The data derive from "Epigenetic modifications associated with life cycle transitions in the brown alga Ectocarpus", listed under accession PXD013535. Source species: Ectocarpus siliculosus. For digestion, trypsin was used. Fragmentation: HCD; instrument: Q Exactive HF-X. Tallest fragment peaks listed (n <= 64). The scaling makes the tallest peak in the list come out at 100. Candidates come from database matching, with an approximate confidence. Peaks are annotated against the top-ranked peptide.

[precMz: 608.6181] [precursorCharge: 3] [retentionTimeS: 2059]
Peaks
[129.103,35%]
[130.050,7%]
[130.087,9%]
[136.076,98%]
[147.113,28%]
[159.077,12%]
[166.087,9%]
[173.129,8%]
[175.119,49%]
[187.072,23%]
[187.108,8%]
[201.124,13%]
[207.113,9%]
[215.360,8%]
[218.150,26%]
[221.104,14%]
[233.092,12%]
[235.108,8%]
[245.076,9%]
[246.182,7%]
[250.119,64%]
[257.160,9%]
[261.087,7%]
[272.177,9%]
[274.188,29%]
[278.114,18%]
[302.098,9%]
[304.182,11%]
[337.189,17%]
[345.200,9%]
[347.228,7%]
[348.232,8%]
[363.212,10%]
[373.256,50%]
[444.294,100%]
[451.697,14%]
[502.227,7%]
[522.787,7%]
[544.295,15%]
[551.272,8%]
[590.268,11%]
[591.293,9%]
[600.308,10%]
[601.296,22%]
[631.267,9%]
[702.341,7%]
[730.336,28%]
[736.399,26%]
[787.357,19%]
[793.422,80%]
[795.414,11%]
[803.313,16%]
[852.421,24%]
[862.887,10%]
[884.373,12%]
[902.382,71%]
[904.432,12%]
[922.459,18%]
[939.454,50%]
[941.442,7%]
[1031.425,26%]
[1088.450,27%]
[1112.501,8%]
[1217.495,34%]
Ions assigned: 136.08 is imm Y | 159.08 is EG-CO internal | 175.12 is y1 | 187.07 is EG internal | 187.11 is b2 | 207.11 is YA-CO internal | 235.11 is YA internal | 245.08 is DE internal | 257.16 is y2-NH3 | 274.19 is y2 | 302.10 is EGD internal | 304.18 is y5²⁺ | 373.26 is y3 | 444.29 is y4 | 451.70 is b8²⁺ | 502.23 is SREE internal | 601.30 is b5 | 702.34 is a6 | 730.34 is b6 | 736.40 is y6 | 787.36 is b7 | 793.42 is y7 | 862.89 is y15²⁺ | 884.37 is b8-H2O | 902.38 is b8 | 922.46 is y8 | 1031.43 is b9 | 1088.45 is b10 | 1217.50 is b11
Top candidate: VSREEEGDEGEYAVVR, 0.99
Calculated mass: 1822.8333 Da
Precursor mass error: -0.5 ppm
Matched intensity: 61%
Cleavages seen: 13 of 15
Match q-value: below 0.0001
Protein: GST N-terminal domain-containing protein (Esi_0262_0037, D7FU12)
Residues: 89-104
Observed mass: 1822.832 Da
Order not fixed by the main ion series: R3-E5